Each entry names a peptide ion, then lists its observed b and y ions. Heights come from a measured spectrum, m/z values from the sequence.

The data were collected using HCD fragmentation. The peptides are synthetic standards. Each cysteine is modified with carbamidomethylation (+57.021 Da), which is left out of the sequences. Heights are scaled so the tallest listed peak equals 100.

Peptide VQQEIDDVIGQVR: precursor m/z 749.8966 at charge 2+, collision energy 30
901.4738|100.0 y8
1271.6591|89.0 y11
1014.5579|79.0 y9
228.1343|75.0 b2
1143.6005|69.0 y10
459.2674|66.0 y4
786.4468|54.0 y7
572.3515|49.0 y5
485.2354|36.0 b4
671.4199|31.0 y6
175.1190|30.0 y1
356.1928|27.0 b3

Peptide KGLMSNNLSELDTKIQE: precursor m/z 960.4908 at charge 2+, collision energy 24
822.9349|100.0 b15(2+)
886.9642|78.0 b16(2+)
618.3457|32.0 y5
1302.6359|21.0 b12
276.1190|16.0 y2
858.4502|15.0 b8
766.3929|13.0 b14(2+)
389.2031|12.0 y3
517.2980|11.0 y4
896.4433|11.0 y16(2+)
1074.5248|11.0 b10
1062.5314|10.0 y9
1187.6089|9.0 b11
1403.6835|9.0 b13
430.2483|8.0 b4
733.3727|8.0 y6
846.4567|8.0 y7
945.4822|8.0 b9
702.3542|7.0 y12(2+)
299.2078|4.0 b3
975.4993|4.0 y8
651.8215|3.0 b12(2+)
745.3661|3.0 b7
631.3232|2.0 b6
867.9326|2.0 y15(2+)
1175.6154|2.0 y10
148.0604|1.0 y1

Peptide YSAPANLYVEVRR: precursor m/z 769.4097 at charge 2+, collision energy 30
608.8435|100.0 y10(2+)
644.3621|43.0 y11(2+)
175.1190|31.0 y1
687.8781|22.0 y12(2+)
430.2885|20.0 y3
821.4628|14.0 y6
1363.7004|13.0 b12
1216.6797|11.0 y10
251.1026|8.0 b2
658.3995|7.0 y5
559.3311|5.0 y4
934.5469|5.0 y7
1048.5898|5.0 y8
717.3566|4.0 b7
1119.6270|4.0 y9
467.7771|3.0 y7(2+)
524.7985|2.0 y8(2+)
322.1397|1.0 b3
331.2201|1.0 y2
880.4199|1.0 b8
1287.7168|1.0 y11

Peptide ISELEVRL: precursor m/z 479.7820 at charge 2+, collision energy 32
845.4727|100.0 y7
758.4407|46.0 y6
629.3981|34.0 y5
516.3140|25.0 y4
387.2714|23.0 y3
201.1234|15.0 b2
827.4622|9.0 b7
330.1660|6.0 b3
288.2030|5.0 y2
132.1019|4.0 y1

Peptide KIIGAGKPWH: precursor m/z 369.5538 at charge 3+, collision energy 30
156.0768|100.0 y1
439.2088|84.4 y3
752.3839|47.0 y7
433.2376|44.6 y8(2+)
376.6956|38.6 y7(2+)
220.1080|22.9 y3(2+)
342.1561|19.3 y2
489.7796|14.5 y9(2+)
624.3253|10.8 y5
348.1848|9.6 y6(2+)
695.3624|7.2 y6
540.3504|6.0 b6
312.6663|4.8 y5(2+)
242.1863|3.6 b2
355.2704|3.6 b3
412.2918|3.6 b4
483.3289|3.6 b5
865.4679|3.6 y8
567.3038|2.4 y4

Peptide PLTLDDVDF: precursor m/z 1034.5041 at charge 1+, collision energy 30
655.3297|100.0 b6
312.1918|88.0 b3
540.3028|61.0 b5
211.1441|52.0 b2
869.4251|36.0 b8